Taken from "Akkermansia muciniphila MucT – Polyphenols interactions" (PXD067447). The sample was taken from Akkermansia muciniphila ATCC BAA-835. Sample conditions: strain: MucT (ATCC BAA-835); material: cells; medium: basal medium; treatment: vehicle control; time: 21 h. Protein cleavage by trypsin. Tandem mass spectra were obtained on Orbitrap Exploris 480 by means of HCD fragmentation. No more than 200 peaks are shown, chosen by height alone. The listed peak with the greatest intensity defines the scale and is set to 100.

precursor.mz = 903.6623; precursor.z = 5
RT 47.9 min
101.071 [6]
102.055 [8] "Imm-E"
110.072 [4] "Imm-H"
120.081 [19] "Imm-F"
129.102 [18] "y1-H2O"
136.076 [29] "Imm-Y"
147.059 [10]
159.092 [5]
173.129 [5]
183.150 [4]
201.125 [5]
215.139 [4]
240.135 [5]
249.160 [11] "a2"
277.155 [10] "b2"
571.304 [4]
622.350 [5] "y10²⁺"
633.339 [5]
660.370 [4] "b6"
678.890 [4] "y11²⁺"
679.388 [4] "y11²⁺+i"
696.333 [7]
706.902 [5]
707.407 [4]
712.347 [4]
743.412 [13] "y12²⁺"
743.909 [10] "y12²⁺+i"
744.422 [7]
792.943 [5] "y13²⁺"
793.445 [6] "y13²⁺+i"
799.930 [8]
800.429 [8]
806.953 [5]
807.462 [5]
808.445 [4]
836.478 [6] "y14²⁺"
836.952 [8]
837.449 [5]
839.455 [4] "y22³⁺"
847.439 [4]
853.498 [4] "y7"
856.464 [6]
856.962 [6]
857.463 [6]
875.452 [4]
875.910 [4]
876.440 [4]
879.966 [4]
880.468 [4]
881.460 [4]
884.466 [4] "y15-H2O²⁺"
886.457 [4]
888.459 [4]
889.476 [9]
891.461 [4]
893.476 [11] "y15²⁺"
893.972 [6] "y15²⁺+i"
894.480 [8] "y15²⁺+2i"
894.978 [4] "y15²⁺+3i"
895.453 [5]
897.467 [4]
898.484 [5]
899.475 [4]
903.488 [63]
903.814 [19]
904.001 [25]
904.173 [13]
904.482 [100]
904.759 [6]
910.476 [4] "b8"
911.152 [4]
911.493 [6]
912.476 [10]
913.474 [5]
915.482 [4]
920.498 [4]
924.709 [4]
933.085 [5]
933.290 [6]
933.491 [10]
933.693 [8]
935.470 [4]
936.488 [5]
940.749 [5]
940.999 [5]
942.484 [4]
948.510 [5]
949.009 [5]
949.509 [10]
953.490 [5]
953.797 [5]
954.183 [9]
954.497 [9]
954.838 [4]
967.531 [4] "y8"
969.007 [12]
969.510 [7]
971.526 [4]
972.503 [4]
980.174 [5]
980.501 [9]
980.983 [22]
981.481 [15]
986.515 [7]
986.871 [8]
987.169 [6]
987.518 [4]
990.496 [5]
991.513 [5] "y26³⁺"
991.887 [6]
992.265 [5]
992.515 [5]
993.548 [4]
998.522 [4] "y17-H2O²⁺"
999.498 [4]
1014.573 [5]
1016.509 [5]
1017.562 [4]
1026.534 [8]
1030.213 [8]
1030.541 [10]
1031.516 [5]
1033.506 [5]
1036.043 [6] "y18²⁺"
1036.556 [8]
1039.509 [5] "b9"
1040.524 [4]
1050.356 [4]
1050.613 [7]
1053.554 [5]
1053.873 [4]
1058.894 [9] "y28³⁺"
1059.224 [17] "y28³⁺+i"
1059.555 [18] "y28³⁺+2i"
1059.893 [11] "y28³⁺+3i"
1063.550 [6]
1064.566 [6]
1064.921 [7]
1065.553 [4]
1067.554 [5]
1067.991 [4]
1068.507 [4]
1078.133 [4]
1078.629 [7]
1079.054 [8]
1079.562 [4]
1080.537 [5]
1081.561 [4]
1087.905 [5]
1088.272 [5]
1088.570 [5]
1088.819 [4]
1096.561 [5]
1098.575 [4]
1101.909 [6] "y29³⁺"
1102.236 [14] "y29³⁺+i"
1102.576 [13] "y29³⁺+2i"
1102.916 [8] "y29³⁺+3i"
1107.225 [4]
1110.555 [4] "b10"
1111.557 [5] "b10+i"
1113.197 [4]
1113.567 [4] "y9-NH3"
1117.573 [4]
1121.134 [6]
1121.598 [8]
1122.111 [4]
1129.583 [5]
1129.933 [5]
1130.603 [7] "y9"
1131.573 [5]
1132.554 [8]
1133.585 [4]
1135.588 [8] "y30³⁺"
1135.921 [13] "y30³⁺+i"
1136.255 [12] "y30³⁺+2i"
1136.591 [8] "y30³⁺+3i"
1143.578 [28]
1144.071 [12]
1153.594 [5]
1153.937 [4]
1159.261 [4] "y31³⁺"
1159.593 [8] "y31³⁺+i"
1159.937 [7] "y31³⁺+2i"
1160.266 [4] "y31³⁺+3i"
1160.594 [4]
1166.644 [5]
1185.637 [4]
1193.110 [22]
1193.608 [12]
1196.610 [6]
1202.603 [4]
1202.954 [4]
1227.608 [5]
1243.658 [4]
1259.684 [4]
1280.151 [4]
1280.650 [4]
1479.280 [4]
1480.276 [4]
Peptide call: LYVGNLSYEATESDLEDVFKGIGEVNSVEIIYNPRTHKSK
Conf.: probable, 90%
Modified residues: none
Chemical formula: C201H313N51O67
Matched intensity: 27%
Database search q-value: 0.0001
Source protein: RNP-1 like RNA-binding protein (Amuc_0967, B2UQR4)
Position in protein: 101-140
Organism: Akkermansia muciniphila
Precursor neutral mass: 4513.275 Da
Order taken from the database: L1-Y2, V3-L6, S7-Y8, S13-D14, L15-V18, F19-I22, G23-V25, P34-K40